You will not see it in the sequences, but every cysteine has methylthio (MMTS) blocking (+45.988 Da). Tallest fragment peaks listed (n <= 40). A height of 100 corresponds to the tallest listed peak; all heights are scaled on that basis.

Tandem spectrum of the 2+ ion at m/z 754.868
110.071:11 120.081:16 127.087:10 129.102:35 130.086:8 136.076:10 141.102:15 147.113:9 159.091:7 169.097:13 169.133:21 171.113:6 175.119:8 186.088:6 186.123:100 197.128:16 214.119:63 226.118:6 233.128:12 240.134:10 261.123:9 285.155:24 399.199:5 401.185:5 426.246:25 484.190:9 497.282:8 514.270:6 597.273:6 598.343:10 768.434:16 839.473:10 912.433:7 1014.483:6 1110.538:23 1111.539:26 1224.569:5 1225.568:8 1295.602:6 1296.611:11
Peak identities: [(129.102, "y1-H2O"), (130.086, "y1-NH3"), (147.113, "y1"), (171.113, "internal VA"), (186.088, "internal AN"), (186.123, "a2"), (214.119, "b2"), (285.155, "b3"), (399.199, "b4"), (401.185, "internal PTAM"), (484.190, "y4"), (514.270, "internal PTAML"), (597.273, "y5"), (912.433, "y8"), (1110.538, "y10"), (1111.539, "y10 isotope"), (1224.569, "y11"), (1295.602, "y12")]
Ranked matches:
1. NVANPTAMLLCSTK (confidence 99%)
Modifications: only the fixed ones; Calculated monoisotopic mass: 1507.7197 Da; Share of listed intensity explained: 57%; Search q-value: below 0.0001; Source protein: Isocitrate dehydrogenase [NAD] subunit, mitochondrial (LOC103514456, A0A1S3DA33); Taxon: Diaphorina citri; Precursor neutral mass: 1507.721 Da

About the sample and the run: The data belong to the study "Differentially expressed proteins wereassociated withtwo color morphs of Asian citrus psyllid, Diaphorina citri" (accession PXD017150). The sample was prepared from Diaphorina citri. Proteins were proteolysed with trypsin. Tandem mass spectra were obtained on Q Exactive.